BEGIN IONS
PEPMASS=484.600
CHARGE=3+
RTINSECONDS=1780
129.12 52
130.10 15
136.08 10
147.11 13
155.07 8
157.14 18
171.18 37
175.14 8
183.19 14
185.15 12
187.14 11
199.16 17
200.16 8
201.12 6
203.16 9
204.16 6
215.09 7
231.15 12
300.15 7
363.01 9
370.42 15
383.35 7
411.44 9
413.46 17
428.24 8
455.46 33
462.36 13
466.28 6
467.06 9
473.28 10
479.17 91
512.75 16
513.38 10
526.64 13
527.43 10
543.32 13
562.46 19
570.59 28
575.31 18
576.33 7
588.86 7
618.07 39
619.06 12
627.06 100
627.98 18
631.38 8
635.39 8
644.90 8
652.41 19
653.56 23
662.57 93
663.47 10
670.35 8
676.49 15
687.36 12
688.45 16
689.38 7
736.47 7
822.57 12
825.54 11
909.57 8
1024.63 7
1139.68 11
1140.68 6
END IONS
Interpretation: KALDDSGLTRFTK - almost certain
Modifications: none; Monoisotopic mass: 1450.7780 Da; Matched intensity: 51%; Bond coverage: 9 of 12; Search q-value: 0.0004; Source protein: ABC transporter related (Ccel_3262, B8I0Z5); Protein's organism: Ruminiclostridium cellulolyticum; Measured neutral mass: 1450.778 Da; Stretches of unproven order: T9-T12
Ion assignments:
m/z 147.11: y1
m/z 652.41: y5
m/z 383.35: y6^2+
m/z 822.57: y7
m/z 909.57: y8
m/z 455.46: y8^2+
m/z 1024.63: y9
m/z 512.75: y9^2+
m/z 1139.68: y10
m/z 570.59: y10^2+
m/z 627.06: y11^2+
m/z 662.57: y12^2+
m/z 157.14: b3^2+
m/z 428.24: b4
m/z 543.32: b5
m/z 687.36: b7
m/z 129.12: y1-H2O
m/z 231.15: y2-NH3
m/z 635.39: y5-NH3
m/z 618.07: y11-H2O^2+
m/z 183.19: b2-NH3
m/z 670.35: b7-NH3
m/z 653.56: b12^2+ or y12-H2O^2+
m/z 1140.68: y10 M+1

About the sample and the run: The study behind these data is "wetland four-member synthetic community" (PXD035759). Conditions of this sample: organism: Ruminiclostridium cellulolyticum + Desulfovibrio vulgaris + Methanospirillum hungatei + Methanosaeta concilii; strain: H10 + Hildenborough + JF-1 + GP6; material: cells (quad-culture cell pellet); medium: modified VM medium with 10 g/L cellulose. Protein digestion was performed with trypsin. Instrument and fragmentation method: LTQ Orbitrap Elite, HCD. Fragment masses are of low resolution, good to about 0.5 m/z.